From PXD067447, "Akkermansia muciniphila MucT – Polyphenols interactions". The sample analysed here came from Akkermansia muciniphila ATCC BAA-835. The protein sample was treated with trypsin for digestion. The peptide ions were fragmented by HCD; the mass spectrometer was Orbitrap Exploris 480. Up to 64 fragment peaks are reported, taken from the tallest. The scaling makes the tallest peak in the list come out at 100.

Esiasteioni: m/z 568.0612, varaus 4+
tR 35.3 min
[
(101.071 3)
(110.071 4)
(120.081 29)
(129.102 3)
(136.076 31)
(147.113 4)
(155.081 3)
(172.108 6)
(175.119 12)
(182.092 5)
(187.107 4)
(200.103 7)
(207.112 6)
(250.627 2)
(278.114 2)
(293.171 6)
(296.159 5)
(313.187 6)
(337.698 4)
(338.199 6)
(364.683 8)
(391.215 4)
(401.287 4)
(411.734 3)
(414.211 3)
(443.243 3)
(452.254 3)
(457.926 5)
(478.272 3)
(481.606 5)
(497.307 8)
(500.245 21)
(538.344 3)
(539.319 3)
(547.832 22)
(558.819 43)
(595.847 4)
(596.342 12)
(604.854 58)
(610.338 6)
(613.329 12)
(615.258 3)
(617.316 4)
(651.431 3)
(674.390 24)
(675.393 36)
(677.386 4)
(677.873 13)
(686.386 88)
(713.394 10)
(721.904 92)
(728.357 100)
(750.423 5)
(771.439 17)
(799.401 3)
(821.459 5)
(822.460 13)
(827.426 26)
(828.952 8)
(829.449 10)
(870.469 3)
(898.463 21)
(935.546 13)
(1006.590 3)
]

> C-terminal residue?
Arginine, i.e. R.

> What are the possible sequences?
LRDDLDVAYNTWRLHLLR [confident, 99%]

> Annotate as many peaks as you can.
110.071 -> imm. H | 136.076 -> imm. Y | 175.119 -> y1 | 250.627 -> b4^2+ | 278.114 -> internal YN | 364.683 -> b6^2+ | 401.287 -> y3 | 457.926 -> y10^3+ | 481.606 -> y11^3+ | 497.307 -> y7^2+ | 500.245 -> b4 | 538.344 -> y4 | 539.319 -> y8-NH3^2+ | 547.832 -> y8^2+ | 595.847 -> y9-H2O^2+ | 596.342 -> y9-NH3^2+ | 604.854 -> y9^2+ | 613.329 -> b5 | 651.431 -> y5 | 677.386 -> y10-H2O^2+ | 677.873 -> y10-NH3^2+ | 686.386 -> y10^2+ | 713.394 -> y11-NH3^2+ | 721.904 -> y11^2+ | 728.357 -> b6 | 771.439 -> y12^2+ | 827.426 -> b7 | 828.952 -> y13^2+ | 829.449 -> y13^2+ iso1 | 870.469 -> a8 | 898.463 -> b8
Probably mixed in: QALFPVMSIK, 2+, precursor 567.33. Ions: 147.113 -> y1 | 200.103 -> b2 | 313.187 -> b3 | 478.272 -> y4 | 674.390 -> y6 | 821.459 -> y7